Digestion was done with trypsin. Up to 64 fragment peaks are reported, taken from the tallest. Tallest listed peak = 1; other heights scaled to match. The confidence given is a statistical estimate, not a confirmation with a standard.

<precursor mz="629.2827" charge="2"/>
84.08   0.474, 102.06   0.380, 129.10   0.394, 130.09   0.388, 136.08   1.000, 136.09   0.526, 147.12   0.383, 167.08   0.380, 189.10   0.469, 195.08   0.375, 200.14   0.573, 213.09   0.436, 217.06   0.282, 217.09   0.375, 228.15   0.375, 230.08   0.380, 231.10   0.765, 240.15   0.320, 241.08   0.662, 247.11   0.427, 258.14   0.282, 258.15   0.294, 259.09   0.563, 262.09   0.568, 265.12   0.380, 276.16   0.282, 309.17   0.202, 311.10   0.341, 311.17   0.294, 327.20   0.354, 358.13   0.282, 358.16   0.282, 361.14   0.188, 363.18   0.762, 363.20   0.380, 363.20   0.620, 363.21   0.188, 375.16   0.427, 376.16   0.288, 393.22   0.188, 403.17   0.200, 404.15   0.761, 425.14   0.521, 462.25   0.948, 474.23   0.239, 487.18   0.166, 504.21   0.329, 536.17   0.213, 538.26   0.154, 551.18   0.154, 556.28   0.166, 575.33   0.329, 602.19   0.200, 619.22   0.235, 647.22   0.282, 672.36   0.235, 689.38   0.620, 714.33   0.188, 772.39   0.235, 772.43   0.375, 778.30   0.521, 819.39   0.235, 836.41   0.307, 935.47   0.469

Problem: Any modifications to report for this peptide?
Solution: Modified: yes (oxidation on M4).

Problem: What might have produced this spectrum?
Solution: EEYM(+15.99)NLVSEK
Certainty: secure, 99%

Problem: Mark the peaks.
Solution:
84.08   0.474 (?), 102.06   0.380 (?), 129.10   0.394 (y1-H2O), 130.09   0.388 (?), 136.08   1.000 (immonium Y), 136.09   0.526 (?), 147.12   0.383 (?), 167.08   0.380 (?), 189.10   0.469 (?), 195.08   0.375 (?), 200.14   0.573 (?), 213.09   0.436 (?), 217.06   0.282 (?), 217.09   0.375 (?), 228.15   0.375 (?), 230.08   0.380 (?), 231.10   0.765 (?), 240.15   0.320 (?), 241.08   0.662 (b2-H2O), 247.11   0.427 (?), 258.14   0.282 (?), 258.15   0.294 (?), 259.09   0.563 (b2), 262.09   0.568 (?), 265.12   0.380 (?), 276.16   0.282 (y2), 309.17   0.202 (?), 311.10   0.341 (?), 311.17   0.294 (?), 327.20   0.354 (internal-NLV), 358.13   0.282 (?), 358.16   0.282 (?), 361.14   0.188 (?), 363.18   0.762 (y3), 363.20   0.380 (?), 363.20   0.620 (?), 363.21   0.188 (?), 375.16   0.427 (?), 376.16   0.288 (?), 393.22   0.188 (?), 403.17   0.200 (?), 404.15   0.761 (b3-H2O), 425.14   0.521 (internal-YM(+15.99)N), 462.25   0.948 (y4), 474.23   0.239 (internal-M(+15.99)NLV), 487.18   0.166 (?), 504.21   0.329 (?), 536.17   0.213 (?), 538.26   0.154 (?), 551.18   0.154 (b4-H2O), 556.28   0.166 (?), 575.33   0.329 (y5), 602.19   0.200 (?), 619.22   0.235 (?), 647.22   0.282 (?), 672.36   0.235 (y6-NH3), 689.38   0.620 (y6), 714.33   0.188 (?), 772.39   0.235 (?), 772.43   0.375 (?), 778.30   0.521 (b6-H2O), 819.39   0.235 (y7-NH3), 836.41   0.307 (y7), 935.47   0.469 (y8-CH4SO)

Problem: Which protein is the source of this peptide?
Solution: Aconitate hydratase B (acnB, P56418, Helicobacter pylori), residues 821 to 830.

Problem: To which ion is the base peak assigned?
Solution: Peak at m/z 136.08, assigned immonium Y: the immonium ion of tyrosine.

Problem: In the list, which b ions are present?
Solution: b2.